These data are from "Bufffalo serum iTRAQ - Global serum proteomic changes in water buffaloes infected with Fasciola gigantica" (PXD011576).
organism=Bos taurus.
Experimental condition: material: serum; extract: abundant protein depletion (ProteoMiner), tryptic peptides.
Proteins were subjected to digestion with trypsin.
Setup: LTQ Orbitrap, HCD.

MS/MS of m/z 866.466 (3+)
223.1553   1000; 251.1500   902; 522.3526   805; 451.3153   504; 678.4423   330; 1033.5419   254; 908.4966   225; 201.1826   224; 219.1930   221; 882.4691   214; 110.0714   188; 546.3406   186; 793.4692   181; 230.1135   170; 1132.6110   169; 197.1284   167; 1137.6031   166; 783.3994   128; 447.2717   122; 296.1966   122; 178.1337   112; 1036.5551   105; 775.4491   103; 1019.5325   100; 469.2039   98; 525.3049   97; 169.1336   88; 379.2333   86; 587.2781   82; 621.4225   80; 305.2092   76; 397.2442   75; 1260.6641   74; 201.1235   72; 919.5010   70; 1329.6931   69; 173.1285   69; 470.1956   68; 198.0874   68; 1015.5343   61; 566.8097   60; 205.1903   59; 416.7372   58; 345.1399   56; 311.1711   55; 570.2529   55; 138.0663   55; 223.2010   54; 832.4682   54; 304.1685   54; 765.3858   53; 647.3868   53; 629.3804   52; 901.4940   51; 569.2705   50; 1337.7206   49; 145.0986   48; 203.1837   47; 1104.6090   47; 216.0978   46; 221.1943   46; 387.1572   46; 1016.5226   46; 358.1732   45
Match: HIPVVTQGSNVQSLTQDDGVAK[iTRAQ8plex]
P(correct): 99%
Lower-ranked matches: nothing close
Formula: C104[13C]7H185N32[15N]O38 | Calculated monoisotopic mass: 2596.3763 Da | Bond coverage: 18 of 21 | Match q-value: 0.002 | Source protein: Complement C3 (C3, Q2UVX4) | Taxon: Bos taurus | Precursor neutral mass: 2596.376 Da
Interpreted peaks:
a2: 223.1553
b2: 251.1500
y2: 522.3526
y1: 451.3153
y4: 678.4423
b10: 1033.5419
y6: 908.4966
immonium H: 110.0714
b5: 546.3406
y5: 793.4692
internal TQ: 230.1135
b11: 1132.6110
internal PV: 197.1284
y8: 1137.6031
b4: 447.2717
internal PVV: 296.1966
y7: 1036.5551
b7: 775.4491
y7-NH3: 1019.5325
internal PVVTQ: 525.3049
internal PV-CO: 169.1336
y3: 621.4225
y5²⁺: 397.2442
b12: 1260.6641
internal VT: 201.1235
b9: 919.5010
b13-H2O: 1329.6931
internal VT-CO: 173.1285
internal QS-H2O: 198.0874
b10-H2O: 1015.5343
b11²⁺: 566.8097
b8²⁺: 416.7372
internal TQD: 345.1399
b8: 832.4682
b6: 647.3868
b6-H2O: 629.3804
b9-H2O: 901.4940
y10: 1337.7206
a11: 1104.6090
internal QS: 216.0978
b10-NH3: 1016.5226
internal GSNV: 358.1732